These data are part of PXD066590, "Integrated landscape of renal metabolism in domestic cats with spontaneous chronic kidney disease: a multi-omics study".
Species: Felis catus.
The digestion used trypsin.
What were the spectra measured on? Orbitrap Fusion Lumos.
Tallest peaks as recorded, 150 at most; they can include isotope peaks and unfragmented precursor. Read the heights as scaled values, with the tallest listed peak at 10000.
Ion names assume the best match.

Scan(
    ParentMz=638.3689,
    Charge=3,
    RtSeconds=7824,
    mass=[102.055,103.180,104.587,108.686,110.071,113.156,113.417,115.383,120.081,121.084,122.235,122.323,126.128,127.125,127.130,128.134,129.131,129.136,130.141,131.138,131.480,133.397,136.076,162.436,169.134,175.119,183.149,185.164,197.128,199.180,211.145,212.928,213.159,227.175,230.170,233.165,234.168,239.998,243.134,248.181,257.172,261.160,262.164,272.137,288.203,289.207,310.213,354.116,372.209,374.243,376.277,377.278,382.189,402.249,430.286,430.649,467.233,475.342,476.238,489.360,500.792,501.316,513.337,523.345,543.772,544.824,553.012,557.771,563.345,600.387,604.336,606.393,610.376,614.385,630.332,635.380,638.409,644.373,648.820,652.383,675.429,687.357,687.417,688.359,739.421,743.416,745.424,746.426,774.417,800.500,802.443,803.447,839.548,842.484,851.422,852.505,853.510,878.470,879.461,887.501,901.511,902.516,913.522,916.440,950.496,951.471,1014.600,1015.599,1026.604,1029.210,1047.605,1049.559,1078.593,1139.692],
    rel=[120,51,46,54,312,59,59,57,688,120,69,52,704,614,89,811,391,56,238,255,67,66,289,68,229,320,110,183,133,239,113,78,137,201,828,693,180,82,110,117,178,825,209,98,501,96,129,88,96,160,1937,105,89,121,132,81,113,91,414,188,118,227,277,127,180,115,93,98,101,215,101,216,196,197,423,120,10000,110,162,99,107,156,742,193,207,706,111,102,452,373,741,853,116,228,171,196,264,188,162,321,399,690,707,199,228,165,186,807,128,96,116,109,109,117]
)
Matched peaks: 102.055 immonium E, 110.071 immonium H, 126.128 reporter ion, 127.125 reporter ion, 127.130 reporter ion, 128.134 reporter ion, 129.131 reporter ion, 129.136 reporter ion, 130.141 reporter ion, 131.138 reporter ion, 230.170 intact tag, 257.172 y2++, 376.277 y1, 377.278 y1 isotope, 500.792 y6++, 513.337 y2, 614.385 y3, 630.332 b4, 743.416 b5, 774.417 y4, 842.484 b6, 887.501 y5, 913.522 b7, 1026.604 b8, 1139.692 b9
Top hit: [TMT6plex]-EGVDLVAILC[Carbamidomethyl]THK[TMT6plex]
Match confidence: secure, 99%
Molecular formula: C79[13C]8H147N19[15N]2O24S
Calculated monoisotopic mass: 1912.0858 Da
Error: -0.5 ppm
Bonds covered: 9 of 12
From protein: Metallo-beta-lactamase domain-containing protein (PNKD, A0ABI7Z1C3)